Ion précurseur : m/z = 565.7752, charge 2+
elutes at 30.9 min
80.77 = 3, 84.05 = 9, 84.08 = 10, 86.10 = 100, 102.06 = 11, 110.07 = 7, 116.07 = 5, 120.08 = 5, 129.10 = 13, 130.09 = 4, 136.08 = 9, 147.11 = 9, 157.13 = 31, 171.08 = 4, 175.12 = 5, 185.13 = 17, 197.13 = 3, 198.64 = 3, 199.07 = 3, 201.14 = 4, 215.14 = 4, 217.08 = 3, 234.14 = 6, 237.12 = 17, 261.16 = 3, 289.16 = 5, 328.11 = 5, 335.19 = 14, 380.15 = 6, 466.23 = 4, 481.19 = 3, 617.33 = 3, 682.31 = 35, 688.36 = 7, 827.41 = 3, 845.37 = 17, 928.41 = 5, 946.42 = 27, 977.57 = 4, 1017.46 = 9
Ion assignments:
86.10 → imm(L/I)
682.31 → y6
157.13 → a2
946.42 → y8
845.37 → y7
185.13 → b2
335.19 → y3
129.10 → y1-H2O
84.08 → imm(K-NH3)
136.08 → imm(Y)
147.11 → y1
1017.46 → y9
234.14 → y2
380.15 → int(TYD)
928.41 → y8-H2O
466.23 → y4
130.09 → y1-NH3
481.19 → int(TYDT)
199.07 → int(DT-H2O)
217.08 → int(DT)
ID: LATYDTMTSK
How sure: 99%
PTMs: none | Chemical formula: C48H79N11O18S | Intensity explained: 74% | Bond coverage: 8 of 9 | Protein: Putative thioredoxin-like protein (A0A3Q0KNS8) | Location: 204-213 | Precursor neutral mass: 1129.536 Da

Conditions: The analysed material came from Schistosoma mansoni. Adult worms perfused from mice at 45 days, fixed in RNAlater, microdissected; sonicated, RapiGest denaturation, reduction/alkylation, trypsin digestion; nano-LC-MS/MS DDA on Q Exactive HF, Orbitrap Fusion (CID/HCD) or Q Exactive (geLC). Sample conditions: material: esophageal fragment; time: adult, 45 days after mouse infection. Cleavage enzyme: trypsin.